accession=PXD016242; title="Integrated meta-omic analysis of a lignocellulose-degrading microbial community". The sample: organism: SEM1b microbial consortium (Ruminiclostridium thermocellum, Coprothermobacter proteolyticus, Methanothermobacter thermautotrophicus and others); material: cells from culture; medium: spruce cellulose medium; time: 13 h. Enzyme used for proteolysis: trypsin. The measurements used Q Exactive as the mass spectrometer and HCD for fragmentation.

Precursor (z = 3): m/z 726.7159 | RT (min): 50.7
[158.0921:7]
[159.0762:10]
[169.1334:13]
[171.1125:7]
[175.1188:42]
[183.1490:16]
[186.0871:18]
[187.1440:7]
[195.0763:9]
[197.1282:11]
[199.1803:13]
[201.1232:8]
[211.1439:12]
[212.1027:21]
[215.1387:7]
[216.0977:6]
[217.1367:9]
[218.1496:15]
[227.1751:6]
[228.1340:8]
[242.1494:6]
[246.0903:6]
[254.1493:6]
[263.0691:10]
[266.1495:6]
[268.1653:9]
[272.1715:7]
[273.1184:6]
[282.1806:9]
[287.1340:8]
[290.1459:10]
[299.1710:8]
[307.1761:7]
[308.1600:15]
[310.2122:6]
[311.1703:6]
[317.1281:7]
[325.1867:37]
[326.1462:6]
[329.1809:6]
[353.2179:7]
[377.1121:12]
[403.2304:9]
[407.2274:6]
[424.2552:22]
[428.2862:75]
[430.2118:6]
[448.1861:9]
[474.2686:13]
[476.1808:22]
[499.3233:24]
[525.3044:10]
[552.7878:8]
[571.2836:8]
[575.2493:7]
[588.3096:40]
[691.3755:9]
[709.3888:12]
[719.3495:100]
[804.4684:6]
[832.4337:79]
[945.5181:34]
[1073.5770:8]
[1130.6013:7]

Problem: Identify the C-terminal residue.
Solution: That is arginine (R).

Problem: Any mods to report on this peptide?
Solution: No modifications to list.

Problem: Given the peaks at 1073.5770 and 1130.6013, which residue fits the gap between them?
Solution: The gap comes to 57.0243. The residue that fits is glycine (G), residue mass 57.0215.

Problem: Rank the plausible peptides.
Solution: NPLVTTTYGTGQLIMNALDR
Match probability: 99%
Other contenders: none found

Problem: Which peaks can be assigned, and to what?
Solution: 158.09 -> y1-17, 159.08 -> int GT, 175.12 -> y1, 183.15 -> int PL-28, 186.09 -> int GQ, 195.08 -> b2-17, 199.18 -> int LI-28, 201.12 -> int VT, 211.14 -> int PL, 212.10 -> b2, 216.10 -> int GTG, 227.18 -> int LI, 242.15 -> int QL, 246.09 -> int MN, 273.12 -> y2-17, 287.13 -> int TGQ, 290.15 -> y2, 299.17 -> int GQL, 307.18 -> b3-18, 308.16 -> b3-17, 310.21 -> int PLV, 317.13 -> int MNA, 325.19 -> b3, 403.23 -> y3, 407.23 -> b4-17, 424.26 -> b4, 430.21 -> int IMNA, 474.27 -> y4, 525.30 -> b5, 571.28 -> y5-17, 588.31 -> y5, 709.39 -> b7-18, 719.35 -> y6, 832.43 -> y7, 945.52 -> y8, 1073.58 -> y9, 1130.60 -> y10

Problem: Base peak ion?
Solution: m/z 719.3495 is y6: the last 6 residues (MNALDR), charge 1+.

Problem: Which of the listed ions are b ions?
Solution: b2, b3, b4 and b5.